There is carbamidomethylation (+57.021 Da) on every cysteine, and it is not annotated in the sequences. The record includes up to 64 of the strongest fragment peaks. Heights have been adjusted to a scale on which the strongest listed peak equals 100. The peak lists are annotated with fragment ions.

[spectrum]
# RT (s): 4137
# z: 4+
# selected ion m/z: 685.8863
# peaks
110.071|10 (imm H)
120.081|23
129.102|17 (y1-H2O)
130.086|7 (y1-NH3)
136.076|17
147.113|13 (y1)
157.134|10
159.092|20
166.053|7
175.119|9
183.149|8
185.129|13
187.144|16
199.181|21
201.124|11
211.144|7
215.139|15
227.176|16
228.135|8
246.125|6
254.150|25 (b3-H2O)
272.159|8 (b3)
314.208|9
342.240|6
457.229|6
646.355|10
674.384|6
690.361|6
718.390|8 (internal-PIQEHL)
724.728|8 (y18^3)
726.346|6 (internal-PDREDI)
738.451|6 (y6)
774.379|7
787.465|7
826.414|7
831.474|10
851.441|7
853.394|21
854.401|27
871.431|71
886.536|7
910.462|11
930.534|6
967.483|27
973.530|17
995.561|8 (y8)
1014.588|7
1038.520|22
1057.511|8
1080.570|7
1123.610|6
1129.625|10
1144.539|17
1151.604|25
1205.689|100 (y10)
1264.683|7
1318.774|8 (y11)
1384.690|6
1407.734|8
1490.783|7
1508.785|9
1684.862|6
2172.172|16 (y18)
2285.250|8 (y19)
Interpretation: GTIIALPDREDIQLPIQEHLIVEK [0.90]
Mods: none | Molecular formula: C123H206N32O38 | Intensity explained: 29% | Backbone bonds with an ion: 8 of 23 | Residues the ladder does not order: G1-I3, I4-A5, P7-Q13, P15-I16, Q17-E18, H19-E23

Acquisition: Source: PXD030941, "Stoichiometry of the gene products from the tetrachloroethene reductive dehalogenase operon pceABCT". The proteins underwent trypsin digestion. Mass spectrometer: Orbitrap Exploris 480.